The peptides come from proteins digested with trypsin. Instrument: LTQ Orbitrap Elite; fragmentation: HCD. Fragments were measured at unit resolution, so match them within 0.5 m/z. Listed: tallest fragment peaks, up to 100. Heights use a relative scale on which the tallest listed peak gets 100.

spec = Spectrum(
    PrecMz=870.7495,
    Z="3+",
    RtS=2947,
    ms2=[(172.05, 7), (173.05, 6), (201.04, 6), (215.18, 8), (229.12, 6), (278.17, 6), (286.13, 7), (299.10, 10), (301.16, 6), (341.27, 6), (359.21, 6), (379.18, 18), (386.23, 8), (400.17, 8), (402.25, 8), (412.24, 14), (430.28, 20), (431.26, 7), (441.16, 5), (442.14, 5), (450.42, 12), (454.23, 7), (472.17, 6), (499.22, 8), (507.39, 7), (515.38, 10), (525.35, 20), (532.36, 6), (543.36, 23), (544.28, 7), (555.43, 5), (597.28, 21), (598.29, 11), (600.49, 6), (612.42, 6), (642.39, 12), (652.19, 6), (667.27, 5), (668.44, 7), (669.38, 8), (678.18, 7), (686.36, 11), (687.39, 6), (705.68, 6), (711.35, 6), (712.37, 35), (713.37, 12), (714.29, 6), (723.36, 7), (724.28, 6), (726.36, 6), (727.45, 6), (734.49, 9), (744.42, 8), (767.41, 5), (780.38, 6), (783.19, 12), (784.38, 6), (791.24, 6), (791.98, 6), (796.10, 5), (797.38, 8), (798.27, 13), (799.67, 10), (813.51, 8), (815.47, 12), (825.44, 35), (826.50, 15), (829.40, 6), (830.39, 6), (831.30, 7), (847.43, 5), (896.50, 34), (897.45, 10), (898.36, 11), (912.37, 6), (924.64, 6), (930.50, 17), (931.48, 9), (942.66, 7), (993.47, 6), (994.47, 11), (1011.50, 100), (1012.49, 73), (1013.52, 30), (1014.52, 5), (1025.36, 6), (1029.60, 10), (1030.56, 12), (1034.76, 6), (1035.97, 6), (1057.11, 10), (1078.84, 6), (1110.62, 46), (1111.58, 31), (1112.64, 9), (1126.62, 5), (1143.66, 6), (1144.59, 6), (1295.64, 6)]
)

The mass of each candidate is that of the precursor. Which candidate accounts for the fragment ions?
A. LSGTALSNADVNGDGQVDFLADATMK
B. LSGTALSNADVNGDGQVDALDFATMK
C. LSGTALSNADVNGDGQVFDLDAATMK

B, i.e. LSGTALSNADVNGDGQVDALDFATMK. Series b and y, matched ions: 23 for A, 27 for B and 22 for C.

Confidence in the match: 99%
Labelled peaks: y2 at 278.17, y5++ at 299.10, b4-H2O at 341.27, b4 at 359.21, y3 at 379.18, b5-H2O at 412.24, b5 at 430.28, b5 M+1 at 431.26, y4 at 450.42, a6 or b11++ at 515.38, b6-H2O at 525.35, b6 at 543.36, b6 M+1 at 544.28, y5 at 597.28, b7-H2O at 612.42, y6 at 712.37, y6 M+1 at 713.37, y14++ at 734.49, b8 at 744.42, b9-H2O at 797.38, b9 at 815.47, y7 at 825.44, y7 M+1 at 826.50, y8 at 896.50, y8 M+1 at 897.45, y17++ at 898.36, b10 at 930.50, b10 M+1 at 931.48, y9-H2O at 993.47, y9-NH3 at 994.47, y9 at 1011.50, y9 M+1 at 1012.49, b11 at 1029.60, y10 at 1110.62, y10 M+1 at 1111.58, b12 at 1143.66, y12 at 1295.64